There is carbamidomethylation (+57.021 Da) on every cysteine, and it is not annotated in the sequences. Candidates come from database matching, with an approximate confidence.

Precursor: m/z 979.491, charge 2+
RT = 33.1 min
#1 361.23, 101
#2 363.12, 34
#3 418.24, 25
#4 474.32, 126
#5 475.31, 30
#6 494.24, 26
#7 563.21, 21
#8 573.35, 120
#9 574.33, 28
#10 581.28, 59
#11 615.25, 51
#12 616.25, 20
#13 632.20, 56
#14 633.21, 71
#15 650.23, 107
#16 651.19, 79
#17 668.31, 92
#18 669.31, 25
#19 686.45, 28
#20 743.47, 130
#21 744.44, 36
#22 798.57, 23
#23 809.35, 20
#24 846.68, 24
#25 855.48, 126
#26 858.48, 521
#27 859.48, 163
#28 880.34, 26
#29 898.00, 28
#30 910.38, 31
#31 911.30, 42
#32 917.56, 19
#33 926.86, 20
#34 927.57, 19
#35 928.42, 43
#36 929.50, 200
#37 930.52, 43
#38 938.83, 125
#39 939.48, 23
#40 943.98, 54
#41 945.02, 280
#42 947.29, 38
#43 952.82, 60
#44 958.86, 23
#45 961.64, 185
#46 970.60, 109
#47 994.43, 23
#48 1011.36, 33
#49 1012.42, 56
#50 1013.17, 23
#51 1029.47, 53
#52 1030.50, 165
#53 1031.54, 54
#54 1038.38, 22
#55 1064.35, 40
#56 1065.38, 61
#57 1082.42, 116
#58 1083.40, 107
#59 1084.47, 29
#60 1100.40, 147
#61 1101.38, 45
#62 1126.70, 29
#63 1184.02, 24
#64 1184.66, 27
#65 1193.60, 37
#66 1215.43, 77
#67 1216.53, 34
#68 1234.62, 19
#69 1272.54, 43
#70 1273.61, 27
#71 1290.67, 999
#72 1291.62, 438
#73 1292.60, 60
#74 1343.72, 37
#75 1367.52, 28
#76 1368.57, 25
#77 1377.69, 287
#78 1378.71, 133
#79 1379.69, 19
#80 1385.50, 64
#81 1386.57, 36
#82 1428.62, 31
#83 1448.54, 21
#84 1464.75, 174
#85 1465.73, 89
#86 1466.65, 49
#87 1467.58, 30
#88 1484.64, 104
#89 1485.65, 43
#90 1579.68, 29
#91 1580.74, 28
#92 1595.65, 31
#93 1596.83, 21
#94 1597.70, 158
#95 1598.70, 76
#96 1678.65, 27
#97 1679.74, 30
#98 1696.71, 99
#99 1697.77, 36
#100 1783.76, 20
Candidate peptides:
- TFNMSSPYTAN(+0.98)GIVIVSR: very strong
Modified residues: deamidation on N11
Molecular formula: C86H136N22O28S
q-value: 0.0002
Observed mass: 1956.967 Da
Peak assignments:
* 361.23 = y3
* 474.32 = y4
* 573.35 = y5
* 686.45 = y6
* 743.47 = y7
* 858.48 = y8
* 929.50 = y9
* 1030.50 = y10
* 1193.60 = y11
* 1290.67 = y12
* 1377.69 = y13
* 1464.75 = y14
* 855.48 = y16^2
* 363.12 = b3
* 494.24 = b4
* 581.28 = b5
* 668.31 = b6
* 928.42 = b8
* 1029.47 = b9
* 1100.40 = b10
* 1215.43 = b11
* 1272.54 = b12
* 1385.50 = b13
* 1484.64 = b14
* 1597.70 = b15
* 1696.71 = b16
* 1783.76 = b17
* 563.21 = b5-18
* 650.23 = b6-18
* 910.38 = b8-18
* 911.30 = b8-17
* 1011.36 = b9-18
* 1012.42 = b9-17
* 1082.42 = b10-18
* 1367.52 = b13-18
* 1579.68 = b15-18
* 970.60 = precursor-18^2
* 475.31 = y4 isotope
* 574.33 = y5 isotope
* 744.44 = y7 isotope
* 859.48 = y8 isotope
* 930.52 = y9 isotope
* 1031.54 = y10 isotope
* 1101.38 = b10 isotope
* 1216.53 = b11 isotope
* 1291.62 = y12 isotope
* 1378.71 = y13 isotope
* 1386.57 = b13 isotope
* 1465.73 = y14 isotope
* 1485.65 = b14 isotope
* 1598.70 = b15 isotope
* 1697.77 = b16 isotope

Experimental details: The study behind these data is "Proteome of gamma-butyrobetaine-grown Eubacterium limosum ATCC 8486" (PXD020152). Taxonomy: Eubacterium limosum. Recorded for this sample: strain: ATCC 8486; genome: CP019962.1; material: cells; treatment: gamma-butyrobetaine as growth substrate; dose: 50 mM; medium: defined anaerobic low salt medium. Digestion protease: trypsin. The experiment used Orbitrap Fusion as its mass spectrometer. Low-resolution MS/MS; allow 0.5 m/z on fragment masses.